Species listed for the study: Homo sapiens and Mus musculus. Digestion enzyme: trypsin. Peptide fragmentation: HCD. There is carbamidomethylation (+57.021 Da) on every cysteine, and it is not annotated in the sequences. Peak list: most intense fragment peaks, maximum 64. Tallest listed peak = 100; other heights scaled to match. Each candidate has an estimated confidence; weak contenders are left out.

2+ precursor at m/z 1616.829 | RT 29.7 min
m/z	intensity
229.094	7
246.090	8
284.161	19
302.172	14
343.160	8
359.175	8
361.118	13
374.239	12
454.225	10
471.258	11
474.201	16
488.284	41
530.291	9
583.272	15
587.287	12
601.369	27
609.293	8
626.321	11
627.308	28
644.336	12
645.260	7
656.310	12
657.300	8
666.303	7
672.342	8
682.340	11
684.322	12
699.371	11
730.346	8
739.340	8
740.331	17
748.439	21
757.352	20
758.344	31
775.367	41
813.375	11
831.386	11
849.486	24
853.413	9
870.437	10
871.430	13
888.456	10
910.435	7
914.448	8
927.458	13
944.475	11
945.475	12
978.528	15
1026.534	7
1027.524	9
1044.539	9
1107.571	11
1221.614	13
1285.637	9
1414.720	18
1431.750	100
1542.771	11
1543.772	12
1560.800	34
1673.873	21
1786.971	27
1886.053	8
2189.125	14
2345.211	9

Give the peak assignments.
374.239 -> y3 | 488.284 -> y4 | 601.369 -> y5 | 748.439 -> y6 | 849.486 -> y7 | 978.528 -> y8 | 1107.571 -> y9 | 1221.614 -> y10 | 1431.750 -> y12 | 1560.800 -> y13 | 1673.873 -> y14 | 1786.971 -> y15 | 1886.053 -> y16 | 2189.125 -> y19 | 2345.211 -> y21 | 302.172 -> b3 | 530.291 -> b5 | 644.336 -> b6 | 775.367 -> b7 | 888.456 -> b8 | 945.475 -> b9 | 1044.539 -> b10 | 471.258 -> y4-NH3 | 1414.720 -> y12-NH3 | 1543.772 -> y13-NH3 | 284.161 -> b3-H2O | 626.321 -> b6-H2O | 627.308 -> b6-NH3 | 757.352 -> b7-H2O | 758.344 -> b7-NH3 | 870.437 -> b8-H2O | 871.430 -> b8-NH3 | 927.458 -> b9-H2O | 1026.534 -> b10-H2O | 1027.524 -> b10-NH3 | 1542.771 -> b15-NH3 | 229.094 -> internal-NN | 246.090 -> internal-NM | 343.160 -> internal-LDN | 359.175 -> internal-NMI | 361.118 -> internal-DNM | 474.201 -> internal-LDNM | 583.272 -> internal-PLNEE | 684.322 -> internal-PLNEET

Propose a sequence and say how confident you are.
TSLLDNMIGVGDMVLLEPLNEETFINNLK
Estimated probability: 0.99

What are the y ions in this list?
y3, y4, y5, y6, y7, y8, y9, y10, y12, y13, y14, y15, y16, y19 and y21.

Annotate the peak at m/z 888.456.
The ion observed at m/z 888.456 is b8. It represents the first 8 residues (TSLLDNMI), charge 1+.

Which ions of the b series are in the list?
b3, b5, b6, b7, b8, b9 and b10.